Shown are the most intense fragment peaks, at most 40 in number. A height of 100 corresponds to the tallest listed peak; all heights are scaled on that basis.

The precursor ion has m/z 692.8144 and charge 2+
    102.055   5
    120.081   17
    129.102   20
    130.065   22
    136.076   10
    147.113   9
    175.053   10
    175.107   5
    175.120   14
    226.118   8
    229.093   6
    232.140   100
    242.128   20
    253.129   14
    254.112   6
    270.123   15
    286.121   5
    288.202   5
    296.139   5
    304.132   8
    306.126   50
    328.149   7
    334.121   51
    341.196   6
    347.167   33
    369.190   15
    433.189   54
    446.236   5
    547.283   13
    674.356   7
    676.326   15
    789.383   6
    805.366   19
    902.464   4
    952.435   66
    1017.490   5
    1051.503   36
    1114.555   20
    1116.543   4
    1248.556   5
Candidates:
  M[+15.9949]WVFEETVN[+0.9840]GR, 0.99
Mods: oxidation on M1 and deamidation on N9 | Theoretical neutral mass: 1383.6129 Da | Precursor mass error: +1.0 ppm | Share of listed intensity explained: 70% | Cleavages seen: 9 of 10 | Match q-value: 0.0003 | From protein: Glycerol-3-phosphate dehydrogenase 1-like protein (GPD1L, Q8N335) | Location: 40-50 | Taxon: Homo sapiens | Stretches of unproven order: M1-W2
Ions assigned: 175.120 y1, 232.140 y2, 347.167 y3, 446.236 y4, 547.283 y5, 676.326 y6, 805.366 y7, 952.435 y8, 1051.503 y9, 334.121 b2, 433.189 b3, 270.123 b2-64, 369.190 b3-64, 306.126 a2, 102.055 E immonium, 120.081 F immonium

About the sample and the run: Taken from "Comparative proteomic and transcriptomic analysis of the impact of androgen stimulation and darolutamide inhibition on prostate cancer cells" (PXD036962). The specimen is from Homo sapiens. Sample conditions: strain: VCaP; material: prostate cancer cell line. Proteolysis: trypsin. Fragmentation by HCD; spectra measured on Q Exactive Plus.